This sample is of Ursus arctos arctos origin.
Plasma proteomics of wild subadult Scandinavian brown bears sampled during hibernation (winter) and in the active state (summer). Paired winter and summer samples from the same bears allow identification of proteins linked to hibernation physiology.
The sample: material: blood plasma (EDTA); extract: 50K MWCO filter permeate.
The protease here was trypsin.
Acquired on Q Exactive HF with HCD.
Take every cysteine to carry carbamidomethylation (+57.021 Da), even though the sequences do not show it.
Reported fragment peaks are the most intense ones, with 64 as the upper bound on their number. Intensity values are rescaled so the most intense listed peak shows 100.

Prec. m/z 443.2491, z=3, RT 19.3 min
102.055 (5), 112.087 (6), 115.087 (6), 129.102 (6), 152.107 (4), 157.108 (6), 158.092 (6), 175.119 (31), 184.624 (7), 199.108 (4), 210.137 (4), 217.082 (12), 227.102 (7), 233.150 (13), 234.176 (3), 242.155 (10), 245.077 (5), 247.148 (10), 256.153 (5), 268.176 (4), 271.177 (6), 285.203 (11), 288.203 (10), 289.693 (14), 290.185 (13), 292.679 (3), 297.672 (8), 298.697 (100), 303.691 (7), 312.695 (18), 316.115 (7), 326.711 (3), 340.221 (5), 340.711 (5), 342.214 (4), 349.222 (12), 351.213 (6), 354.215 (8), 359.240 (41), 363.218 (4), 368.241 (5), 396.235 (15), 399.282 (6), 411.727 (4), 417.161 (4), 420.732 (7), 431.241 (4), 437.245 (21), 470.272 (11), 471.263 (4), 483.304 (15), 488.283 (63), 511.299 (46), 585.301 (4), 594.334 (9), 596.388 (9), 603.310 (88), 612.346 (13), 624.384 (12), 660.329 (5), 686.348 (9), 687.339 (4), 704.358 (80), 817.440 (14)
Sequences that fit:
#1 RKPELTDEALR (confidence 99%)
Molecular formula: C56H98N18O19; Calculated mass: 1326.7256 Da; Intensity explained: 68%; Bonds covered: 8 of 10; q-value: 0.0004; Precursor neutral mass: 1326.725 Da
Explained peaks:
603.310  y5
704.358  y6
488.283  y4
511.299  b4
359.240  y3
175.119  y1
437.245  parent-H2O+++
312.695  b5++
483.304  a4
817.440  y7
624.384  b5
217.082  int TD
285.203  b2
470.272  y4-H2O
288.203  y2
247.148  b4-H2O++
596.388  a5
686.348  y6-H2O
354.215  b6-H2O++
303.691  b5-H2O++
227.102  int PE
316.115  int DEA
420.732  b7++
112.087  immonium R-NH3
271.177  y2-NH3
158.092  y1-NH3
157.108  y1-H2O
245.077  int DE
102.055  immonium E
256.153  b4++
268.176  b2-NH3
363.218  b6++
411.727  b7-H2O++
585.301  y5-H2O
342.214  y3-NH3
199.108  int PE-CO
417.161  int TDEA